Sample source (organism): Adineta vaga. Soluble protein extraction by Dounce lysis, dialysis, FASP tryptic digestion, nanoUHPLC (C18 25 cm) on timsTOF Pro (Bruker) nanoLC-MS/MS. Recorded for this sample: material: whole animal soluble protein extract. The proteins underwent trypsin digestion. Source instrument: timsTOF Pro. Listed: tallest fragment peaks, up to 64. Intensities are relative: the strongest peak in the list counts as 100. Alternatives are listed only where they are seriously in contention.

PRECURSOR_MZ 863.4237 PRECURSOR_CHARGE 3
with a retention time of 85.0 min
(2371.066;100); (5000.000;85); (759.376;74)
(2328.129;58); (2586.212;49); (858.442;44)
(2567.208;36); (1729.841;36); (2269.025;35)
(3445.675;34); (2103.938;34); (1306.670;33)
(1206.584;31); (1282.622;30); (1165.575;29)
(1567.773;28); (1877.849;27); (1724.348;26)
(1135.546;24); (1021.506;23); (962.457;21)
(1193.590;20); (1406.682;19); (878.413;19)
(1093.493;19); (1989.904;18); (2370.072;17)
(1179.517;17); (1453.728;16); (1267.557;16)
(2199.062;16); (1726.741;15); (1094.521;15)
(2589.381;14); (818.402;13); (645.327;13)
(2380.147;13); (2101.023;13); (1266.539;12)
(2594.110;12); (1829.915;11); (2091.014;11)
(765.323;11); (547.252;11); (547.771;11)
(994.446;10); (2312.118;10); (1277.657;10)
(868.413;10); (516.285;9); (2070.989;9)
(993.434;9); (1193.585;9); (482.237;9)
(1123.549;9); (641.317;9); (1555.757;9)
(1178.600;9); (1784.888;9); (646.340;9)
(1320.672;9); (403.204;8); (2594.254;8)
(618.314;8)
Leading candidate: FIEVEDKNFALFNYVNELNNR
Conf.: 0.90
Alternatives: none in contention
Calculated monoisotopic mass: 2587.2707 Da; Bond coverage: 12 of 20; Neutral mass: 2587.249 Da; Order not fixed by the main ion series: F1-I2, V4-E5, D6-A10, N19-R21
Peaks accounted for:
* 759.376 = y6
* 2328.129 = y19
* 858.442 = y7
* 1306.670 = b11
* 1282.622 = y10
* 1567.773 = b13
* 1135.546 = y9
* 1021.506 = y8
* 1453.728 = b12
* 2199.062 = y18
* 645.327 = y5
* 1829.915 = b15
* 516.285 = y4
* 1193.585 = b10
* 403.204 = y3
* 618.314 = b5
Likely also present: AVSKDEFANMLISWDIDESSAEK (3+), giving y7 765.323, y8 878.413, b9 962.457, y9 993.434, b10 1093.493, y10 1179.517, b11 1206.584, y11 1266.539